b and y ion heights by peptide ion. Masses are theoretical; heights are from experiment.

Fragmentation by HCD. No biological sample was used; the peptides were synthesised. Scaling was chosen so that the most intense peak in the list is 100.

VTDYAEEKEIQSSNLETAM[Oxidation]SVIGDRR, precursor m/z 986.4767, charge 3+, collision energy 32
-----
- 166.114, 33 y2++
- 175.119, 72 y1
- 201.123, 41 b2
- 316.150, 74 b3
- 331.220, 100 y2
- 550.251, 16 b5
- 561.290, 20 y10++
- 826.407, 48 y15++
- 890.436, 32 y16++
- 946.978, 64 y17++
- 1011.500, 85 y18++
- 1065.474, 25 b9
- 1075.547, 60 y19++
- 1140.068, 49 y20++
- 1178.558, 24 b10
- 1204.590, 64 y21++
- 1240.108, 50 y22++
-----

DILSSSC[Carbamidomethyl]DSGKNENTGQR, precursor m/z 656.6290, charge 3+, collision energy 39
-----
- 175.119, 100 y1
- 229.118, 89 b2
- 303.178, 12 y2
- 360.199, 32 y3
- 461.247, 27 y4
- 502.249, 13 y9++
- 545.765, 16 y10++
- 575.290, 55 y5
- 603.279, 12 y11++
- 683.294, 27 y12++
- 704.332, 33 y6
- 726.810, 24 y13++
- 770.326, 13 y14++
- 813.842, 26 y15++
- 818.375, 71 y7
- 1003.492, 47 y9
- 1090.524, 27 y10
- 1205.551, 23 y11
-----

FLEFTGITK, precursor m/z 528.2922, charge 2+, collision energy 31
-----
- 147.113, 100 y1
- 248.160, 41 y2
- 261.160, 6 b2
- 361.245, 11 y3
- 695.340, 42 b6
- 808.424, 34 b7
- 909.472, 12 b8
-----

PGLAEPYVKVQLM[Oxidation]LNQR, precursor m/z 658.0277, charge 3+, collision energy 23
-----
- 155.081, 11 b2
- 175.119, 2 y1
- 268.166, 15 b3
- 303.178, 1 y2
- 339.203, 12 b4
- 417.220, 2 y3
- 468.245, 31 b5
- 509.279, 2 y8++
- 527.800, 3 b10++
- 530.305, 3 y4
- 565.298, 2 b6
- 573.327, 5 y9++
- 591.830, 2 b11++
- 648.372, 5 b12++
- 677.340, 5 y5
- 704.392, 4 y11++
- 728.361, 3 b7
- 752.919, 100 y12++
- 778.431, 1 b14++
- 790.424, 8 y6
- 817.440, 23 y13++
- 827.430, 4 b8
- 835.453, 2 b15++
- 852.959, 26 y14++
- 909.501, 12 y15++
- 918.483, 5 y7
- 938.011, 16 y16++
- 955.525, 2 b9
- 1017.551, 4 y8
-----

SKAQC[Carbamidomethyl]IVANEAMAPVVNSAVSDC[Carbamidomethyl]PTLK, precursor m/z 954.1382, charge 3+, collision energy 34
-----
- 147.113, 18 y1
- 216.134, 17 b2
- 260.197, 17 y2
- 361.245, 8 y3
- 394.210, 6 b7++
- 415.230, 12 b4
- 458.297, 99 y4
- 486.750, 11 b9++
- 551.271, 67 b10++
- 575.261, 18 b5
- 586.790, 28 b11++
- 618.328, 97 y5
- 652.310, 9 b12++
- 687.829, 7 b13++
- 688.345, 38 b6
- 733.355, 30 y6
- 743.882, 19 y14++
- 787.413, 47 b7
- 820.387, 100 y7
- 858.450, 40 b8
- 919.455, 70 y8
- 972.493, 19 b9
- 990.492, 48 y9
- 1077.525, 52 y10
- 1101.536, 28 b10
- 1172.573, 44 b11
- 1191.567, 92 y11
- 1290.636, 47 y12
- 1303.613, 20 b12
- 1374.650, 46 b13
- 1486.757, 71 y14
-----

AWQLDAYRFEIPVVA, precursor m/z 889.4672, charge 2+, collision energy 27
-----
- 189.123, 24 y2
- 258.124, 14 b2
- 288.192, 2 y3
- 385.245, 81 y4
- 386.182, 15 b3
- 498.329, 6 y5
- 499.266, 4 b4
- 502.751, 1 b8++
- 576.285, 2 b9++
- 614.293, 2 b5
- 640.807, 16 b10++
- 685.330, 2 b6
- 697.349, 12 b11++
- 745.875, 19 b12++
- 795.409, 6 b13++
- 844.943, 3 b14++
- 848.394, 1 b7
- 930.541, 4 y8
- 1004.495, 6 b8
- 1093.604, 4 y9
- 1151.563, 3 b9
- 1164.641, 4 y10
- 1279.668, 8 y11
- 1280.606, 39 b10
- 1392.752, 6 y12
- 1393.690, 100 b11
- 1520.811, 2 y13
- 1589.811, 10 b13
-----

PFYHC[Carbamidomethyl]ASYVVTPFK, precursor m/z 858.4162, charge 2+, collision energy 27
-----
- 147.113, 12 y1
- 245.128, 45 b2
- 294.181, 9 y2
- 391.234, 100 y3
- 408.192, 17 b3
- 492.282, 40 y4
- 513.711, 4 b8++
- 545.251, 19 b4
- 563.245, 11 b9++
- 591.350, 11 y5
- 612.779, 4 b10++
- 654.824, 49 y11++
- 663.303, 6 b11++
- 690.419, 6 y6
- 705.281, 15 b5
- 711.829, 3 b12++
- 736.356, 51 y12++
- 776.318, 12 b6
- 809.890, 21 y13++
- 853.482, 3 y7
- 863.350, 8 b7
- 940.514, 12 y8
- 1011.551, 27 y9
- 1026.414, 18 b8
- 1125.482, 27 b9
- 1171.582, 48 y10
- 1224.551, 27 b10
- 1308.641, 37 y11
- 1325.598, 32 b11
- 1471.704, 10 y12
- 1569.719, 2 b13
-----

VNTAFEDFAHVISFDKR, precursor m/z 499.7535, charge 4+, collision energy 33
-----
- 175.119, 44 y1
- 214.119, 42 b2
- 303.214, 86 y2
- 315.166, 10 b3
- 326.674, 3 y5++
- 334.522, 10 y8+++
- 358.201, 3 y9+++
- 383.216, 3 y6++
- 407.224, 6 y10+++
- 418.241, 20 y3
- 432.751, 5 y7++
- 445.567, 2 y11+++
- 501.280, 40 y8++
- 533.272, 2 b5
- 536.799, 18 y9++
- 537.604, 6 y13+++
- 565.309, 17 y4
- 610.333, 26 y10++
- 652.341, 64 y5
- 667.846, 59 y11++
- 732.367, 59 y12++
- 765.425, 100 y6
- 805.902, 65 y13++
- 841.420, 24 y14++
- 864.494, 56 y7
- 1001.553, 27 y8
- 1072.590, 8 y9
-----

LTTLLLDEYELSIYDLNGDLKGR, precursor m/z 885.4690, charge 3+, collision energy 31
-----
- 175.119, 23 y1
- 215.139, 69 b2
- 232.140, 33 y2
- 316.187, 28 b3
- 429.271, 26 b4
- 473.319, 28 y4
- 645.368, 36 y6
- 675.854, 18 y12++
- 732.396, 33 y13++
- 759.411, 33 y7
- 796.918, 22 y14++
- 872.495, 46 y8
- 878.449, 52 y15++
- 987.522, 44 y9
- 1000.484, 85 y17++
- 1057.026, 89 y18++
- 1113.568, 61 y19++
- 1150.585, 100 y10
- 1220.634, 41 y21++
- 1263.669, 50 y11
- 1350.701, 69 y12
-----

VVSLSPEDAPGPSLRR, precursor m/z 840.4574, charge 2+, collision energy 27
-----
- 175.119, 16 y1
- 286.176, 6 b3
- 427.254, 50 y8++
- 486.292, 12 b5
- 597.815, 17 y11++
- 641.331, 5 y12++
- 741.389, 14 y14++
- 782.463, 5 y7
- 827.415, 34 b8
- 853.500, 100 y8
- 968.527, 4 y9
- 1194.623, 12 y11
- 1505.796, 6 b15
-----

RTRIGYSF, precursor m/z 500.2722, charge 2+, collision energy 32
-----
- 166.086, 97 y1
- 253.118, 100 y2
- 292.685, 8 b5++
- 374.217, 21 b6++
- 414.257, 6 b3
- 417.733, 50 b7++
- 422.222, 31 y7++
- 742.388, 14 y6
- 843.436, 36 y7
-----

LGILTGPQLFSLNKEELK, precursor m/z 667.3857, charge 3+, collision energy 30
-----
- 147.113, 7 y1
- 171.113, 13 b2
- 260.197, 11 y2
- 284.197, 41 b3
- 389.239, 2 y3
- 397.281, 3 b4
- 518.282, 4 y4
- 554.306, 3 y9++
- 646.377, 3 y5
- 723.404, 29 y12++
- 751.914, 60 y13++
- 760.420, 4 y6
- 802.438, 100 y14++
- 858.980, 65 y15++
- 873.504, 4 y7
- 915.522, 7 y16++
- 944.033, 24 y17++
- 960.536, 13 y8
- 1107.604, 17 y9
- 1220.688, 7 y10
- 1348.747, 2 y11
- 1445.800, 2 y12
-----

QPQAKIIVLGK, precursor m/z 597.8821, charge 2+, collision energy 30
-----
- 147.113, 37 y1
- 204.134, 100 y2
- 226.119, 4 b2
- 317.218, 62 y3
- 354.177, 2 b3
- 416.287, 27 y4
- 425.214, 3 b4
- 485.326, 13 y9++
- 524.829, 9 b10++
- 529.371, 20 y5
- 533.853, 28 y10++
- 642.455, 25 y6
- 770.550, 18 y7
- 841.587, 16 y8
- 969.646, 25 y9
- 1048.651, 4 b10
-----